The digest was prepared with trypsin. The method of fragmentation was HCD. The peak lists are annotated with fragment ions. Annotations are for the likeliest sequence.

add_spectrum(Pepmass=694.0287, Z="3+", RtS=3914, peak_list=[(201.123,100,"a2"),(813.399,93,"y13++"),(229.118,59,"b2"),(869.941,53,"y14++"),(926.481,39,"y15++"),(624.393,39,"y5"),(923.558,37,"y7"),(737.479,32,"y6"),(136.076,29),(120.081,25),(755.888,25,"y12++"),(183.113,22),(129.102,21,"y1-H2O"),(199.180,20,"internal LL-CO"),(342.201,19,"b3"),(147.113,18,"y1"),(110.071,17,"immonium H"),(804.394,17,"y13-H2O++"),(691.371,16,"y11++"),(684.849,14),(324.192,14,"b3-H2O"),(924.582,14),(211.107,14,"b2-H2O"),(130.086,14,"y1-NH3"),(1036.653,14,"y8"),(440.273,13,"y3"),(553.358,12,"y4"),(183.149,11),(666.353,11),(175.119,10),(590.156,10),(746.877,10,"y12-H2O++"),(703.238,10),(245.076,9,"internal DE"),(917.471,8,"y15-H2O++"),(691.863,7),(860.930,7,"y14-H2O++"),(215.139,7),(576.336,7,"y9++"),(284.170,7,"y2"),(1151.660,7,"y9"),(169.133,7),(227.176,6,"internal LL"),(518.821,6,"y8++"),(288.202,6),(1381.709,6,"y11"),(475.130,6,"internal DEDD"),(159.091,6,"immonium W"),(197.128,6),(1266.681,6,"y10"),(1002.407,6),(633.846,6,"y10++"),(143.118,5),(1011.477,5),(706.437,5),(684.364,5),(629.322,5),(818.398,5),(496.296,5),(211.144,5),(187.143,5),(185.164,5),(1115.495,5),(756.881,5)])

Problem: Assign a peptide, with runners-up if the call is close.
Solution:
1) EVLLDEDDDLWIALRHK	high, 99%

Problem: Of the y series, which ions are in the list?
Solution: y1, y2, y3, y4, y5, y6, y7, y8, y9, y10, y11, y12, y13, y14 and y15.

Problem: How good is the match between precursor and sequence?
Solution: Since the calculated m/z is 694.0285, the error works out to +0.3 ppm.

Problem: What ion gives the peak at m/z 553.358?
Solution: m/z 553.358 is labelled y4, which refers to the last 4 residues (LRHK), charge 1+.